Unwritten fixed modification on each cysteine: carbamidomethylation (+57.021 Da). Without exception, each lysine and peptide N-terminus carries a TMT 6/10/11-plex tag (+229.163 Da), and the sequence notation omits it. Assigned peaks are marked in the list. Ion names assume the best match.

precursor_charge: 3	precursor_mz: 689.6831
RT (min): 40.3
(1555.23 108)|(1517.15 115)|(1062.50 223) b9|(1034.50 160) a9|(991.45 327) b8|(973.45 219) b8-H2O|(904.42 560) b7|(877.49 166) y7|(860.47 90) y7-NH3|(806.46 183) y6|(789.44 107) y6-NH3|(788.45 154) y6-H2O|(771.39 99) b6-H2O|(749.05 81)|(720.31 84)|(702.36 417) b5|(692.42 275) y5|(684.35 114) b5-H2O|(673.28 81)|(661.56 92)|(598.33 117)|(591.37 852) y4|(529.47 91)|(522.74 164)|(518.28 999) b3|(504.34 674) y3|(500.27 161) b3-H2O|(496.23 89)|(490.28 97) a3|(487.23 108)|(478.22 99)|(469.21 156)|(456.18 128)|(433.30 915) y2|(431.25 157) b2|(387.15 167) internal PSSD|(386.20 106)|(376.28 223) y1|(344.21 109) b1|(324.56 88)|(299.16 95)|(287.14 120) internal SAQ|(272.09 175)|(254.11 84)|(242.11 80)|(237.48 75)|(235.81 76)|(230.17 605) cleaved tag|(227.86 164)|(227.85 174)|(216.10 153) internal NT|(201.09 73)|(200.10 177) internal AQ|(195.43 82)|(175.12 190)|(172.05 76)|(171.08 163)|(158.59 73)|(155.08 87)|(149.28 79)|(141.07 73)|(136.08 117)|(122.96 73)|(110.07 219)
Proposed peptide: NSSPSSDSAQANTSAGK
Assignment confidence: 99%
PTMs: only the fixed ones; Precursor mass error: -0.3 ppm; Explained intensity: 68%; Backbone bonds with an ion: 14 of 16; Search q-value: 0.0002; Species: Drosophila melanogaster

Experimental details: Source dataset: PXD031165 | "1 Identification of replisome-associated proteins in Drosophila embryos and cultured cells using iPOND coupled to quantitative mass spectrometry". Derived from Drosophila melanogaster. Conditions of this sample: extract: iPOND streptavidin pull-down of EdU-labelled nascent chromatin; multiplexed conditions: EdU pulse and thymidine chase replicates. Digest: trypsin. Fragmentation: HCD.